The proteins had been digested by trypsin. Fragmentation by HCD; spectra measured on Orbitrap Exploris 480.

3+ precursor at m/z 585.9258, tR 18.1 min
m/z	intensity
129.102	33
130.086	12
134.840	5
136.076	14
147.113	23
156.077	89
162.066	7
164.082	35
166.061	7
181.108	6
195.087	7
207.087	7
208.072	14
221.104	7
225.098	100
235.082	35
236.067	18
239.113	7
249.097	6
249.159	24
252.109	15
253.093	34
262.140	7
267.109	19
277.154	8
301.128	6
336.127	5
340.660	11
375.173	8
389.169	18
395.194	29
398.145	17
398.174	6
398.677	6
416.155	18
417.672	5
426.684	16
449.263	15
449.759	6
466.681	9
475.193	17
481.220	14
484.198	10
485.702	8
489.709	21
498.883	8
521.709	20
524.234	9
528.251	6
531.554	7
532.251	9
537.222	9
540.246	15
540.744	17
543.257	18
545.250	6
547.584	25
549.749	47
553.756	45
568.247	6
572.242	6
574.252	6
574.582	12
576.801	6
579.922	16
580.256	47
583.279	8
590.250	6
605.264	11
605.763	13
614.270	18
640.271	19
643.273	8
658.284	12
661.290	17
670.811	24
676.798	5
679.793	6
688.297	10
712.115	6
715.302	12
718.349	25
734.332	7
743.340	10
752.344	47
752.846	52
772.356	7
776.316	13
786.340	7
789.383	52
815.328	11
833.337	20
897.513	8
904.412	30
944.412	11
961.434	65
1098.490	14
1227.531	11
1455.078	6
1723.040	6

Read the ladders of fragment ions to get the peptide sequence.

The precursor at m/z 585.9258, charge 3+, has a neutral mass of 1754.756 Da.

Take water plus a proton (19.018) as the start and read the y series from the C-terminus:
y1 147.113: +128.095 = K
y2 262.140: +115.027 = D
y 718.349: +456.209 = an open gap
y 789.383: +71.034 = A
y 904.412: +115.029 = D
y 961.434: +57.022 = G
y 1098.490: +137.056 = H
y 1227.531: +129.041 = E
The gap from the last y ion to the whole peptide (MH+) is 528.23, which corresponds to an open gap

From the N-terminus, the b series, with one proton (1.007) as its origin:
b2 253.093: +252.086 = possibly D + H
b3 416.155: +163.062 = Y
b5 658.284: +242.129 = possibly E + L/I, or K + N

Given the precursor mass, the b ion at 416.155 and the y ion at 1227.531 break bonds that are 113.08 apart: L/I

Result: <252.086>YLEHGDA<456.209>DK, incomplete where a mass is shown. Each L may be isoleucine.

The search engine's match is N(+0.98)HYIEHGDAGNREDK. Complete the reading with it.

N(+0.98)H weighs 252.086, for the gap of 252.086.
GNRE weighs 456.208, for the gap of 456.209.
The peptide's calculated mass is 1754.761 Da.

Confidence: firm, 98%
Identified fragments:
- y1, 147.113
- y2, 262.140
- y6, 718.349
- y7, 789.383
- y7++, 395.194
- y8, 904.412
- y9, 961.434
- y9++, 481.220
- y10, 1098.490
- y10++, 549.749
- y11, 1227.531
- y11++, 614.270
- y12++, 670.811
- y13++, 752.344
- y14+++, 547.584
- b2, 253.093
- b3, 416.155
- b5, 658.284
- b6++, 398.174
- b7++, 426.684
- b8++, 484.198
- y1-H2O, 129.102
- y1-NH3, 130.086
- y7-NH3, 772.356
- y9-NH3, 944.412
- y10-H2O++, 540.744
- y11-H2O++, 605.264
- y11-NH3++, 605.763
- y13-H2O++, 743.340
- b2-H2O, 235.082
- b2-NH3, 236.067
- b3-H2O, 398.145
- b5-H2O, 640.271
- b6-H2O++, 389.169
- b8-H2O++, 475.193
- a2, 225.098
- parent-H2O+++, 579.922
- parent-NH3+++, 580.256
- int. HG, 195.087
- int. EH-CO, 239.113
- int. EH-H2O, 249.097
- int. YI-CO, 249.159
- int. EH, 267.109
- int. YI, 277.154
- int. HY, 301.128
- int. HYIE, 543.257
- imm(Y), 136.076
- y13++ 13C, 752.846